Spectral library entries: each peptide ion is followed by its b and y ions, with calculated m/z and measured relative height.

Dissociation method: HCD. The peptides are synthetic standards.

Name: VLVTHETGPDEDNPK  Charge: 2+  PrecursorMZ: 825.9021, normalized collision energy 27
213.16 58 b2
244.17 73 y2
358.21 48 y3
550.33 36 b5
619.77 68 y11²⁺
670.29 98 y12²⁺
679.38 64 b6
719.83 60 y13²⁺
780.43 32 b7
871.38 57 y8
972.43 100 y9
1101.47 72 y10
1238.53 33 y11
1407.64 34 b13

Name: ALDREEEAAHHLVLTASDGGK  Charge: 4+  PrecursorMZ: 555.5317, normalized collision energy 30
131.08 2 y3²⁺
147.11 9 y1
185.13 8 b2
204.13 5 y2
232.11 4 y5²⁺
261.16 29 y3
267.63 3 y6²⁺
318.15 9 y7²⁺
357.67 2 b6²⁺
374.70 7 y8²⁺
376.18 12 y4
420.53 5 b11³⁺
422.20 2 b7²⁺
457.71 2 b8²⁺
458.22 10 b12³⁺
463.21 48 y5
491.25 13 b13³⁺
528.94 4 b14³⁺
534.25 57 y6
549.30 9 y11²⁺
561.76 11 b10²⁺
562.63 7 b15³⁺
585.30 3 b5
586.30 2 b16³⁺
615.31 1 b17³⁺
617.83 5 y12²⁺
630.29 84 b11²⁺
635.30 83 y7
640.66 5 y18³⁺
653.35 5 y13²⁺
679.00 53 y19³⁺
686.83 100 b12²⁺
688.87 9 y14²⁺
714.34 7 b6
716.69 16 y20³⁺
736.37 98 b13²⁺
748.38 38 y8
753.39 8 y15²⁺
792.91 22 b14²⁺
843.38 8 b7
847.45 11 y9
914.42 4 b8
960.54 5 y10
985.46 3 b9
1097.59 2 y11
1122.52 9 b10

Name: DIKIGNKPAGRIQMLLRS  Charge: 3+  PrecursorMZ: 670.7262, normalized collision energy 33
106.05 7 y1
229.12 14 b2
357.21 3 b3
470.30 11 b4
621.36 34 y11²⁺
632.38 17 b12²⁺
685.41 11 y12²⁺
742.43 12 y13²⁺
770.94 100 y14²⁺
827.48 71 y15²⁺
860.50 3 y7
891.53 22 y16²⁺

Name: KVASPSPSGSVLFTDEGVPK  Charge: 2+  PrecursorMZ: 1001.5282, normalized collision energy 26
147.11 3 y1
244.17 100 y2
299.21 6 b3
386.24 20 b4
400.26 9 y4
529.30 16 y5
570.32 13 b6
716.87 3 y14²⁺
737.38 2 b15²⁺
745.37 3 y7
808.91 13 y16²⁺
830.41 15 b17²⁺
852.43 11 y17²⁺
879.95 12 b18²⁺
887.95 12 y18²⁺
892.44 7 y8
928.48 2 b19²⁺
937.48 8 y19²⁺
997.53 13 b11
1110.62 10 b12
1257.68 6 b13
1358.73 2 b14
1432.73 17 y14
1473.76 9 b15
1602.80 2 b16
1616.82 19 y16
1703.85 2 y17
1758.89 19 b18

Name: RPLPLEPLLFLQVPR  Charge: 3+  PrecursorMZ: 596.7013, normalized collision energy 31
175.12 4 y1
232.65 6 b4²⁺
250.15 1 y4²⁺
254.16 6 b2
272.17 22 y2
289.19 1 b5²⁺
306.70 4 y5²⁺
353.72 8 b6²⁺
367.25 12 b3
371.24 22 y3
380.23 3 y6²⁺
402.24 33 b7²⁺
436.77 3 y7²⁺
458.78 9 b8²⁺
499.30 60 y4
515.33 10 b9²⁺
541.84 15 y9²⁺
577.38 21 b5
588.86 10 b10²⁺
612.38 59 y5
645.40 2 b11²⁺
706.42 94 b6
709.43 1 b12²⁺
759.45 100 y6
803.48 2 b7
872.54 52 y7
916.56 65 b8
985.62 7 y8
1029.65 36 b9
1082.67 14 y9
1176.71 13 b10
1289.80 3 b11

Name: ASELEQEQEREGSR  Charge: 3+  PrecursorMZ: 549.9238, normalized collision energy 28
159.08 17 b2
175.12 1 y1
288.12 14 b3
302.66 2 y5²⁺
319.17 2 y3
367.18 3 y6²⁺
401.20 5 b4
431.21 9 y7²⁺
448.22 2 y4
495.73 18 y8²⁺
530.25 2 b5
559.76 46 y9²⁺
600.78 1 b10²⁺
604.32 1 y5
624.28 100 y10²⁺
658.30 1 b6
680.83 100 y11²⁺
745.35 62 y12²⁺
787.35 1 b7
788.86 20 y13²⁺

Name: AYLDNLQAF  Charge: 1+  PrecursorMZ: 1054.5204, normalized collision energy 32
166.09 29 y1
235.11 100 b2
237.12 6 y2
348.19 32 b3
365.18 14 y3
463.22 40 b4
577.26 46 b5
690.35 74 b6
818.40 5 b7
889.44 4 b8

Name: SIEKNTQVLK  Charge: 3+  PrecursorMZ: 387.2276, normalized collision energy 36
147.11 100 y1
201.12 27 b2
260.20 49 y2
359.27 18 y3
415.76 3 y7²⁺
487.32 5 y4
572.30 2 b5
588.37 15 y5
702.41 24 y6
830.51 3 y7

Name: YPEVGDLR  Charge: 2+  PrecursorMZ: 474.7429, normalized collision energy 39
175.12 15 y1
261.12 6 b2
288.20 100 y2
390.17 3 b3
393.21 4 y7²⁺
403.23 2 y3
460.25 12 y4
559.32 32 y5
688.36 36 y6
785.42 14 y7